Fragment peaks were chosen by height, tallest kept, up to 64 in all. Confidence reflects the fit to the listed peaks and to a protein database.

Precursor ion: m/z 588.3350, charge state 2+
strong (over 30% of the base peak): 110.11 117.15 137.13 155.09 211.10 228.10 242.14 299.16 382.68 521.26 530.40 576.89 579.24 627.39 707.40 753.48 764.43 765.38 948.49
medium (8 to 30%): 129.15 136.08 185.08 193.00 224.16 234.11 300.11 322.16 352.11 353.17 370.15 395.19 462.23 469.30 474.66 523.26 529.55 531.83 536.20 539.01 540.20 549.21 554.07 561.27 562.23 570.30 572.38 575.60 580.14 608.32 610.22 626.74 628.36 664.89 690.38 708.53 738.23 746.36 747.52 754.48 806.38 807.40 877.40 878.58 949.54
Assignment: VQALHSAVQSK(+8)
Reliability: confident
PTMs: a heavy SILAC label on K11; Formula: C44[13C]6H86N14[15N]2O16; Monoisotopic mass: 1174.6550 Da; Cleavages seen: 10 of 10; Source protein: Calpain-7 (CAPN7, Q9Y6W3); Protein positions: 64-74; Protein's organism: Homo sapiens; Observed mass: 1174.655 Da
Peak assignments:
- b2, 228.10
- y1-H2O, 137.13
- b3, 299.16
- imm. H, 110.11
- y9, 948.49
- y6, 627.39
- y7, 764.43
- y7^2+, 382.68
- y2, 242.14
- y1, 155.09
- precursor-H2O^2+, 579.24
- y7 isotope, 765.38
- b7, 707.40
- b2-NH3, 211.10
- b8, 806.38
- y9 isotope, 949.54
- y8, 877.40
- y6 isotope, 628.36
- y5, 540.20
- y3-NH3, 353.17
- b4-NH3, 395.19
- y4, 469.30
- b5, 549.21
- y10^2+, 539.01
- y8 isotope, 878.58
- y7-H2O, 746.36
- y5-NH3, 523.26
- y3, 370.15
- b7-NH3, 690.38
- a6, 608.32
- y2-H2O, 224.16

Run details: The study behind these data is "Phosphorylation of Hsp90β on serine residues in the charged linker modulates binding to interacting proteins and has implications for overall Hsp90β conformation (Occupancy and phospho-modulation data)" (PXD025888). Material from Homo sapiens was analysed. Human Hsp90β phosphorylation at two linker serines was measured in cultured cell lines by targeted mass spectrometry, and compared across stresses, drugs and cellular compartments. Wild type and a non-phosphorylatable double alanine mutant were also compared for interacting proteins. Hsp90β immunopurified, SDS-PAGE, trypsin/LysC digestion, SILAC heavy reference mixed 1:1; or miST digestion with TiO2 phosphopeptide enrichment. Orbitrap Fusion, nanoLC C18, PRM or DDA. The peptides were measured on Orbitrap Fusion. Fragment masses are of low resolution, good to about 0.5 m/z.